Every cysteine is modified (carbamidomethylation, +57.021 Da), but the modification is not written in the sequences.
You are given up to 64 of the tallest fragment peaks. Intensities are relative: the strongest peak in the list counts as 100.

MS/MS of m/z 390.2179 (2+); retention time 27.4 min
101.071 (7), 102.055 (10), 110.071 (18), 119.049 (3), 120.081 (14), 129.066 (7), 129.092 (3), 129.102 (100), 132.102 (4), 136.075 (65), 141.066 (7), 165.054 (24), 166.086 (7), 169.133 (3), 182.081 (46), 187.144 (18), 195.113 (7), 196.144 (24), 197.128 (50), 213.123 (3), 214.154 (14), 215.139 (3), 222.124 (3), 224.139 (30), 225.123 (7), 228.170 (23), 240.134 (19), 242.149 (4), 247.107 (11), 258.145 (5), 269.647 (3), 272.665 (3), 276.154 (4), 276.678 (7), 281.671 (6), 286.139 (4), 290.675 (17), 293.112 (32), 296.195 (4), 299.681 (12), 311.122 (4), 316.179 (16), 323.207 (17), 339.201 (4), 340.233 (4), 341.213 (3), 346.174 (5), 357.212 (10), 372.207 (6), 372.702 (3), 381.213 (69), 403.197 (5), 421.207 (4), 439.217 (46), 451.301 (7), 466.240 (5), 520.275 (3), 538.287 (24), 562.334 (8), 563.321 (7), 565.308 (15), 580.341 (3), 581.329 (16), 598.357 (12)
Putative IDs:
1) AGIVKEY	0.95
2) QLVIGSY	0.05
Different peptides fit this precursor.
Modified residues: none; Precursor error: -1.6 ppm; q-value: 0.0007; From protein: Prestin (SLC26A5, P58743); Residues: 661-667; Organism: Homo sapiens; Observed mass: 778.421 Da
What each peak is, taking the likeliest candidate: a2 101.071; imm E 102.055; b2 129.066; imm Y 136.075; y1 182.081; a3 214.154; b3-18 224.139; VK internal 228.170; KE-18 internal 240.134; b3 242.149; KE internal 258.145; y4^2 269.647; b6-18^2 290.675; y2-18 293.112; b6^2 299.681; y2 311.122; b4-18 323.207; VKE-18 internal 339.201; VKE internal 357.212; precursor-18^2 381.213; y3-18 421.207; y3 439.217; b5-18 451.301; y4-18 520.275; y4 538.287; b6-18 580.341; b6-17 581.329; b6 598.357

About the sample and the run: Sampled organism(s): Homo sapiens. Conditions of this sample: material: prefrontal cortex, sarkosyl-insoluble filament extract; clinical group: FTLD-TDP type C; extract: sarkosyl-insoluble, chymotrypsin digest; fraction: 1. The peptides result from digestion with chymotrypsin. Instrument used: Q Exactive Plus. Fragmentation used: HCD.